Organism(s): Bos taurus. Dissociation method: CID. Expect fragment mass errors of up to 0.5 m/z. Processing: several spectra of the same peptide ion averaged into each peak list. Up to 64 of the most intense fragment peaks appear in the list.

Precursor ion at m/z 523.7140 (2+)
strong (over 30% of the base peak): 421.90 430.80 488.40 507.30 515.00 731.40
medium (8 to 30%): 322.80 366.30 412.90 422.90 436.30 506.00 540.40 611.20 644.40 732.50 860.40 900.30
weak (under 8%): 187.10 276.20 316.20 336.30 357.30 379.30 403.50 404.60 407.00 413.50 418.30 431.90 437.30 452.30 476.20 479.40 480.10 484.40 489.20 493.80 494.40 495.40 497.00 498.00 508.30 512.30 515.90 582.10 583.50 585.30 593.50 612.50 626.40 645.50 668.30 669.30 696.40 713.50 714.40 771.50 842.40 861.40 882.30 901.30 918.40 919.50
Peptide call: ADESHAGCEK (firm, 99%)
Bond coverage: 9 of 9
Taxon: Bos taurus
Assigned peaks:
ion	m/z
y2 +EK	276.20
y3 +C	379.30
y4 +G	436.30
y5 +A	507.30
y6 +H	644.40
y6²⁺	322.80
y7 +S	731.40
y7²⁺	366.30
y8 +E	860.40
y8²⁺	430.80
y9²⁺ +D	488.40
b2 +AD	187.10
b3 +E	316.20
b5 +SH	540.40
b6 +A	611.20
b7 +G	668.30
b9 +CE	900.30
y4-H2O	418.30
y6-H2O	626.40
y7-NH3	714.40
y8-H2O	842.40
y8-H2O²⁺	421.90
b9-H2O	882.30
a5	512.30
precursor-H2O²⁺	515.00
y4 iso1	437.30
y5 iso1	508.30
y6 iso1	645.50
y7 iso1	732.50
y8 iso1	861.40
b9 iso1	901.30